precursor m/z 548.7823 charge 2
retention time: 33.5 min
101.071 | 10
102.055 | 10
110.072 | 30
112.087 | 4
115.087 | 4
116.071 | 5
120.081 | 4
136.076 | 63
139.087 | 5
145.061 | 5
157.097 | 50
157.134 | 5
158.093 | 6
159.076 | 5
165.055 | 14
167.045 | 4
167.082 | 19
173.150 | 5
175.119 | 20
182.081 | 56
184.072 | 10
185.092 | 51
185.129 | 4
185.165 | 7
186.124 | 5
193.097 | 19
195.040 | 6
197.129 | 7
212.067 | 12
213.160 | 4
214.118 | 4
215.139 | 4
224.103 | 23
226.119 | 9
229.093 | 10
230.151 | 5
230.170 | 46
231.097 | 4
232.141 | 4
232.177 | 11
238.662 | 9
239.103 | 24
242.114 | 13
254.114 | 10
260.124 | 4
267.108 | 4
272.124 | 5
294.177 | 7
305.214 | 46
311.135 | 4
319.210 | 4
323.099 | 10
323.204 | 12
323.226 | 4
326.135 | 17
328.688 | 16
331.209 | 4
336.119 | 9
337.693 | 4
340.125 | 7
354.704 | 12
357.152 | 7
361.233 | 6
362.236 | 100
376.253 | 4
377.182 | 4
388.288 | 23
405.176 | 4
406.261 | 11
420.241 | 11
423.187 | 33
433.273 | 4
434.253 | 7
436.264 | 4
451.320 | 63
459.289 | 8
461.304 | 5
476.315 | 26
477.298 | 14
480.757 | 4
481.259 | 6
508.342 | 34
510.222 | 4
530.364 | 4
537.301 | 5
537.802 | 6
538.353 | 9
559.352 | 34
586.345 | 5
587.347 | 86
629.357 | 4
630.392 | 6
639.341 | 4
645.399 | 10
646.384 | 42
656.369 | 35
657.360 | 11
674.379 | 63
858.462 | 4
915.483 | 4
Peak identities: y1 +Y 182.08; y2 +G 239.10; y3 +S 326.14; y4 +P 423.19; y5 +S 510.22; b1 +[+304.2071]-G 362.24; b2 +P 459.29; b3 +Q 587.35; b4 +S 674.38; b6 +PS 858.46; b7 +G 915.48; y4-H2O 405.18; b4-H2O 656.37; a3 559.35; a4 646.38; int. PSG-H2O 224.10; int. PSG 242.11; int. SPS-H2O 254.11; int. SPS 272.12; imm(Q) 101.07; imm(Y) 136.08; tag ion 305.21
ID: [+304.2071]-GPQSPSGY
Assignment confidence: 0.99
Close rivals: n/a
Mods: a TMTpro tag on the N-terminus | Calculated monoisotopic mass: 1095.5521 Da | Precursor mass error: -1.9 ppm | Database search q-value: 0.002 | Measured neutral mass: 1095.550 Da | Order not fixed by the main ion series: none

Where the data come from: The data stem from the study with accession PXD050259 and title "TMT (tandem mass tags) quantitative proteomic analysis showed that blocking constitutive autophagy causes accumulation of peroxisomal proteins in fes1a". Sample origin: Arabidopsis thaliana. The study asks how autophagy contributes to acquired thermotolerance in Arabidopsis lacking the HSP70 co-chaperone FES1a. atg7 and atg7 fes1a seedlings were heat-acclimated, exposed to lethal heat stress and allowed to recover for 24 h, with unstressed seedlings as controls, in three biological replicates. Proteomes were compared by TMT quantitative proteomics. The digesting enzyme was trypsin. The fragmentation method was HCD, and the measurements were made on Q Exactive HF.